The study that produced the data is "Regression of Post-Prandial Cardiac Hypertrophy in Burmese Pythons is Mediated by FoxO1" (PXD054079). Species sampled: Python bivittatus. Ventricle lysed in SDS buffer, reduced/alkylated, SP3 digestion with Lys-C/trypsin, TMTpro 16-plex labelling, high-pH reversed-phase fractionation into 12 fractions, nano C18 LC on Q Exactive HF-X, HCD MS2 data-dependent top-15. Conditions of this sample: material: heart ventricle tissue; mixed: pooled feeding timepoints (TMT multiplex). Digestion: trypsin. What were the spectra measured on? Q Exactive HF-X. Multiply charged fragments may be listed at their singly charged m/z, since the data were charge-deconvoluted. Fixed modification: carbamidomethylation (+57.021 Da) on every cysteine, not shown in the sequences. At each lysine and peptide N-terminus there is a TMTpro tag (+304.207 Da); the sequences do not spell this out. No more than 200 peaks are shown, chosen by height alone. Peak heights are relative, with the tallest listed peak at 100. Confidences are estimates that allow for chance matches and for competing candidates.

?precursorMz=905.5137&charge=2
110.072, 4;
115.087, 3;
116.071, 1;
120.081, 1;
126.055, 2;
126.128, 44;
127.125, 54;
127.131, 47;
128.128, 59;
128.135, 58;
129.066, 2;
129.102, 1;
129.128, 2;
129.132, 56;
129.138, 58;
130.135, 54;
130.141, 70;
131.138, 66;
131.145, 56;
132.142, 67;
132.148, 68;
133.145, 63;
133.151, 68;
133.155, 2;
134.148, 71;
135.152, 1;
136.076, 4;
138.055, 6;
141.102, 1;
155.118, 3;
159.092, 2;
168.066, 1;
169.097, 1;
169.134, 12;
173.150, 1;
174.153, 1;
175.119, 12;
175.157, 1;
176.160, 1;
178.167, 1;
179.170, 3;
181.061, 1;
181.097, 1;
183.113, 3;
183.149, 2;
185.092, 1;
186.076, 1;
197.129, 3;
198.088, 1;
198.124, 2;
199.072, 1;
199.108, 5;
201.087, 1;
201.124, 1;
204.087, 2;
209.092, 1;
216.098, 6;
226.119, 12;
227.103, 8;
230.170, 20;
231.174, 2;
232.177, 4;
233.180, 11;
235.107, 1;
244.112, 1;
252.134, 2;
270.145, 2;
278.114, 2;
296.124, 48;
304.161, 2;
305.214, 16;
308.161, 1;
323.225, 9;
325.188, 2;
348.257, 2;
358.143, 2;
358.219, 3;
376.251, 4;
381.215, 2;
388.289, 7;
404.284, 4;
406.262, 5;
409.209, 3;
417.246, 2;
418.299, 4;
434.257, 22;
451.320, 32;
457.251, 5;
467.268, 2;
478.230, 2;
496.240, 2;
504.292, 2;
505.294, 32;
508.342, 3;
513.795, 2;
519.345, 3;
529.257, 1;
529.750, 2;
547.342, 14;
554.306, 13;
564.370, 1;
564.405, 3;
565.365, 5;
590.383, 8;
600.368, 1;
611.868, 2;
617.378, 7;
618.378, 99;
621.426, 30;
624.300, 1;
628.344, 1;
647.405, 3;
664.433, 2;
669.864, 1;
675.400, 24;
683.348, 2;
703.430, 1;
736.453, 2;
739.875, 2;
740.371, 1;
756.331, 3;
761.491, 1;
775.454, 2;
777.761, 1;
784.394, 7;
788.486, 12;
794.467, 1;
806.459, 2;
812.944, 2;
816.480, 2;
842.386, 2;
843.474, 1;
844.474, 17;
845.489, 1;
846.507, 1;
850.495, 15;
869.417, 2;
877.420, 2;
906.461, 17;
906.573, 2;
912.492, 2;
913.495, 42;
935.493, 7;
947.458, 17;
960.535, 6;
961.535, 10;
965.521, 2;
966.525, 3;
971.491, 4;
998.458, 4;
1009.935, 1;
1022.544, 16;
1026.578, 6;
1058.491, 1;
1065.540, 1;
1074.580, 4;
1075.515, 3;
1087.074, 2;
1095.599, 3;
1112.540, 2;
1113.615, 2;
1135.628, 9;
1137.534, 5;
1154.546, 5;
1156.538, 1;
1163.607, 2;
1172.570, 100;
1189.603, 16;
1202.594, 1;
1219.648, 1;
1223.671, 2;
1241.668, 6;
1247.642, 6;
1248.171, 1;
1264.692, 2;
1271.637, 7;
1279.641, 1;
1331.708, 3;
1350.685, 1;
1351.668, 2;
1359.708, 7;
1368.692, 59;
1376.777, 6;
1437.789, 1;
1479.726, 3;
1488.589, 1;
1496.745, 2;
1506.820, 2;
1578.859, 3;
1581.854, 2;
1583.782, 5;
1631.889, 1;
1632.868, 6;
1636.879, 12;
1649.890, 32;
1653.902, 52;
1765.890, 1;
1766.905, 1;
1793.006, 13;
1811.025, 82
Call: ELQLGDNDGLK
Match probability: 99%
Also possible: -
PTMs: only the fixed ones
Formula: C66[13C]14H134N16[15N]4O26
Monoisotopic mass: 1809.0129 Da
Precursor error: -0.0 ppm
Matched intensity: 58%
Species: Python bivittatus
Observed mass: 1809.013 Da
Order not fixed by the main ion series: none
Peak annotations: {"126.128": "reporter ion", "127.125": "reporter ion", "127.131": "reporter ion", "128.128": "reporter ion", "128.135": "reporter ion", "129.128": "reporter ion", "129.132": "reporter ion", "129.138": "reporter ion", "130.135": "reporter ion", "130.141": "reporter ion", "131.138": "reporter ion", "131.145": "reporter ion", "132.142": "reporter ion", "132.148": "reporter ion", "133.145": "reporter ion", "133.151": "reporter ion", "133.155": "reporter ion", "134.148": "reporter ion", "135.152": "reporter ion", "305.214": "whole tag", "406.262": "a1", "434.257": "b1", "451.320": "y1", "519.345": "a2", "547.342": "b2", "564.405": "y2", "621.426": "y3", "647.405": "a3", "675.400": "b3", "736.453": "y4", "788.486": "b4", "850.495": "y5", "960.535": "b6", "965.521": "y6", "1022.544": "y7", "1074.580": "b7", "1135.628": "y8", "1172.570": "b8-NH3", "1189.603": "b8", "1331.708": "a10", "1359.708": "b10", "1376.777": "y10"}